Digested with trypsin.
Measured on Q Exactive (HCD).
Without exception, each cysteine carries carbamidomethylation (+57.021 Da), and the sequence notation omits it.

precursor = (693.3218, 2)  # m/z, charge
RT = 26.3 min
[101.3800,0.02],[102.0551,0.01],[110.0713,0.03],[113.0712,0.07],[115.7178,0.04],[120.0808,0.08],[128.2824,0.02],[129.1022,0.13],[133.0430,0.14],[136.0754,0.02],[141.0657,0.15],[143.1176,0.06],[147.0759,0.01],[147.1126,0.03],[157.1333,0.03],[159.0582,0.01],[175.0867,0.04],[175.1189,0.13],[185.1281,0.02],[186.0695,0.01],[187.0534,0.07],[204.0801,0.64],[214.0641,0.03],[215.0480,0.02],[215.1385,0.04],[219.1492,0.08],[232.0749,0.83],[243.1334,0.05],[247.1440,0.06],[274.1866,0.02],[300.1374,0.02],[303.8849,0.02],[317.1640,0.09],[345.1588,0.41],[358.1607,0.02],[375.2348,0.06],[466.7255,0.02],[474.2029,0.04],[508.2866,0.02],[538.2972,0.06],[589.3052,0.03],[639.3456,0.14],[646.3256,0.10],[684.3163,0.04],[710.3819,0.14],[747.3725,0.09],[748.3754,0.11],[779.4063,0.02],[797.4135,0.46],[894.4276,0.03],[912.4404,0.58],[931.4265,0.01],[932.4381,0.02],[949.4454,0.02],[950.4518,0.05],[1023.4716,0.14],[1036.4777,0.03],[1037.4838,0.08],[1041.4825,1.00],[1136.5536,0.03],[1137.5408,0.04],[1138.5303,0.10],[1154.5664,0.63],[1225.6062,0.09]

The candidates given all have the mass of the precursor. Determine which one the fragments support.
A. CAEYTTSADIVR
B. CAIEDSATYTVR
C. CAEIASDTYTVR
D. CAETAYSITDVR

B

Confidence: high
Peaks accounted for: 1041.4825 -> y9 | 232.0749 -> b2 | 204.0801 -> a2 | 1154.5664 -> y10 | 912.4404 -> y8 | 797.4135 -> y7 | 345.1588 -> b3 | 1023.4716 -> y9-H2O | 639.3456 -> y5 | 133.0430 -> a1 | 710.3819 -> y6 | 175.1189 -> y1 | 1225.6062 -> y11 | 317.1640 -> a3 | 538.2972 -> y4 | 375.2348 -> y3 | 243.1334 -> int(IE) | 474.2029 -> b4 | 215.1385 -> int(IE-CO) | 1137.5408 -> y10-NH3 | 684.3163 -> parent-H2O²⁺ | 214.0641 -> b2-H2O | 1136.5536 -> y10-H2O | 894.4276 -> y8-H2O | 157.1333 -> int(AI-CO) | 274.1866 -> y2 | 779.4063 -> y7-H2O | 358.1607 -> int(IED) | 136.0754 -> immonium Y | 185.1281 -> int(AI) | 102.0551 -> immonium E